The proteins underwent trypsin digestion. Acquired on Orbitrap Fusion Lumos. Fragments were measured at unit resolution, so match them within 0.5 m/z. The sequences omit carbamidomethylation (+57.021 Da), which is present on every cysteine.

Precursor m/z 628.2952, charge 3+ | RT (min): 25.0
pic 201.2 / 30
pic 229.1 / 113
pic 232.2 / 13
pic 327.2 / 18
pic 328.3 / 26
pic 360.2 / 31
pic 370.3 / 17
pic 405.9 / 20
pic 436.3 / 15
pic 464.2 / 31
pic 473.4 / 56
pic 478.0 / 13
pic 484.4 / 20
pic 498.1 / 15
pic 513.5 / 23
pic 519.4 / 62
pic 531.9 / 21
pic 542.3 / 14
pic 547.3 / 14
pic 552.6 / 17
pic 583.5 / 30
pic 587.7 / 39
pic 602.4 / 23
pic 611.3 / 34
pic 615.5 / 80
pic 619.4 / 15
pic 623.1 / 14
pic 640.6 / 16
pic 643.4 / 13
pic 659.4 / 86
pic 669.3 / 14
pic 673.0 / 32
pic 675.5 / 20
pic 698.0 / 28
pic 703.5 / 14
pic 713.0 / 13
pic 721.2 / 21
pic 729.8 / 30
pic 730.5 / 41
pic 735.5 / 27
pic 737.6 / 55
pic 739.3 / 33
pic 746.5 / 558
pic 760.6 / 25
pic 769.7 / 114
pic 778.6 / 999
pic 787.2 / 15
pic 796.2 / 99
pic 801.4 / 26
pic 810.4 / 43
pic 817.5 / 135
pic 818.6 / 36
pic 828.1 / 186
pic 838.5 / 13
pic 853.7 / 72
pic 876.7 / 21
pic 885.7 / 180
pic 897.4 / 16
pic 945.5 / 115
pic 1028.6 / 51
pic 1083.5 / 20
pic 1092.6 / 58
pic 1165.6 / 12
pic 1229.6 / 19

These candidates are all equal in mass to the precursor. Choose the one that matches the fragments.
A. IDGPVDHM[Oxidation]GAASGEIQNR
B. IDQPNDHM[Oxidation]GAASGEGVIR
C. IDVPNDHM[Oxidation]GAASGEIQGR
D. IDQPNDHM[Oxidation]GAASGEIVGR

The answer is C.

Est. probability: 0.99
Fragment assignments: 201.2 [a2], 229.1 [b2], 232.2 [y2], 328.3 [b3], 360.2 [y3], 602.4 [y5], 615.5 [y12 2+], 659.4 [y6], 673.0 [y13 2+], 746.5 [y7], 769.7 [y15-H2O 2+], 778.6 [y15 2+], 817.5 [y8], 818.6 [y8 M+1], 828.1 [y16 2+], 885.7 [y17 2+], 945.5 [y10], 1092.6 [y11], 1229.6 [y12]